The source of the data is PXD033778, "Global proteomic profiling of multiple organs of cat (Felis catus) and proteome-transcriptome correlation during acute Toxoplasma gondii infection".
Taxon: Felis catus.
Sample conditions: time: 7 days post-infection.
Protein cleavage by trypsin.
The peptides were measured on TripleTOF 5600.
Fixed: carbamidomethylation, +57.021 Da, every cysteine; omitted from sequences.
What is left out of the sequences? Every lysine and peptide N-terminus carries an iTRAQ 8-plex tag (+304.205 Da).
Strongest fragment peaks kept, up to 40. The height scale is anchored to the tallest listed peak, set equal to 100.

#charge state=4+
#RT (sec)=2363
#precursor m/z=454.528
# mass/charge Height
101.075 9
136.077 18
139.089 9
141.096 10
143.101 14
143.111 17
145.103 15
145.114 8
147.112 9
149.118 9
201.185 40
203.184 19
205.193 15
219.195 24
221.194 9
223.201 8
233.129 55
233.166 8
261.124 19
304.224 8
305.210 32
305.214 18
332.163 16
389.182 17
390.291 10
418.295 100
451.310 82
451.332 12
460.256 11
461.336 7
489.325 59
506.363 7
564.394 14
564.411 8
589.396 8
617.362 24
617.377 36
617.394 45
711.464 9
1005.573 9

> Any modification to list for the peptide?
No modifications to list.

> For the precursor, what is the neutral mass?
1814.083 Da; that is (m/z − 1.00728) times 4.

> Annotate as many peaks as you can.
ion	m/z
y(1) +K	451.310
y(2) +L	564.394
y(3) +F	711.464
b(1) +L	418.295
b(2) +A	489.325
b(3) +Q	617.394
b(7)	1005.573
a(1)	390.291
a(2)	461.336
a(3)	589.396
Imm-Y	136.077
tag ion	305.210

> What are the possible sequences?
LAQPYAGVFLK
Conf.: 99%
Could also be: none

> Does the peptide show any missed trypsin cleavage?
Missed sites: 0.